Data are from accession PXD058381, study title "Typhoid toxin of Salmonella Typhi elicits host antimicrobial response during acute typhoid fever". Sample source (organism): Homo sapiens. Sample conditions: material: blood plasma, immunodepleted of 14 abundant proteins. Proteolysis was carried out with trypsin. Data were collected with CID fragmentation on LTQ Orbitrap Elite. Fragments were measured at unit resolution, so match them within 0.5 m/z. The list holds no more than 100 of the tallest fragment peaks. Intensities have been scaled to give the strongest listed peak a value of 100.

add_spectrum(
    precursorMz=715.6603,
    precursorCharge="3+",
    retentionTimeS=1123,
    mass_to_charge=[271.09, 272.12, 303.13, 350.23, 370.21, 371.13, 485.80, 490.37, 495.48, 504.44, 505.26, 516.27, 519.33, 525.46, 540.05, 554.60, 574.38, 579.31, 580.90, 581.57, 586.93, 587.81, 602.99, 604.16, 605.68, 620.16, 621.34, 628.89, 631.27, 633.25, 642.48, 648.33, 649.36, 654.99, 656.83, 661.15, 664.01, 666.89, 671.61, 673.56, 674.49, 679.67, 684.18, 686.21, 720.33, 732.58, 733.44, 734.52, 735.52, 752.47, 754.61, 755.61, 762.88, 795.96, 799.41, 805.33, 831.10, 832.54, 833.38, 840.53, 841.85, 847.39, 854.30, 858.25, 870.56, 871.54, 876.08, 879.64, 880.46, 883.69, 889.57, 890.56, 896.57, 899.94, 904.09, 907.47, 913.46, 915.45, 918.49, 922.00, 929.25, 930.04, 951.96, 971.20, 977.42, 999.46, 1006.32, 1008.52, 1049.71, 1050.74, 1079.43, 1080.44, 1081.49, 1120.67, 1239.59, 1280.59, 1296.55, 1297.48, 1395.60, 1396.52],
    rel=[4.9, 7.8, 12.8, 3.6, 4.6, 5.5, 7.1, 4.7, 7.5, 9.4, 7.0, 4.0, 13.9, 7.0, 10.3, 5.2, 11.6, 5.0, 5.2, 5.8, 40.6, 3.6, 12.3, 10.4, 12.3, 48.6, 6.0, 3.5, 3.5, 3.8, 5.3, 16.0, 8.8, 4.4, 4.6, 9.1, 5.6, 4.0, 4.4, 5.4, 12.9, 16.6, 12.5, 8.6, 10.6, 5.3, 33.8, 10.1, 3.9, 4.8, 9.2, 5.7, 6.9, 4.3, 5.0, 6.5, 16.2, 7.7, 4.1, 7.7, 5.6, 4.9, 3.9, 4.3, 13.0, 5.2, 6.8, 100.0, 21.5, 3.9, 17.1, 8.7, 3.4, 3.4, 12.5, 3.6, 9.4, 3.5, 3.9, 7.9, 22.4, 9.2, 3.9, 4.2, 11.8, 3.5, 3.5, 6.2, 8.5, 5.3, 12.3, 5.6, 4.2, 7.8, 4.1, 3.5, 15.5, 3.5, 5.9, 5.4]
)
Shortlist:
- QC[Carbamidomethyl]VPHDQC[Carbamidomethyl]AC[Carbamidomethyl]GVLTSEKR, probable
Mods: carbamidomethylation on C2, carbamidomethylation on C8 and carbamidomethylation on C10 | Elemental formula: C85H141N29O30S3 | Precursor error: +1.4 ppm | Source protein: Vitamin K-dependent protein Z (PROZ, P22891) | Precursor neutral mass: 2143.959 Da
Ion assignments: 271.09: b2-H2O, 272.12: b2-NH3, 303.13: y2, 370.21: b3-H2O, 371.13: b3-NH3, 519.33: y4, 525.46: y9^2+, 586.93: y15^3+, 628.89: b10^2+, 648.33: b11-H2O^2+, 720.33: b6-NH3, 733.44: y6, 734.52: y6 13C, 831.10: y14^2+, 832.54: y7, 833.38: y7 13C, 847.39: b7-H2O, 870.56: y15-H2O^2+, 879.64: y15^2+, 889.57: y8, 890.56: y8 13C, 922.00: b16^2+, 929.25: y16^2+, 977.42: b17-NH3^2+ or b17-H2O^2+, 1079.43: b9-NH3, 1080.44: b9-NH3 13C, 1120.67: y10, 1280.59: y11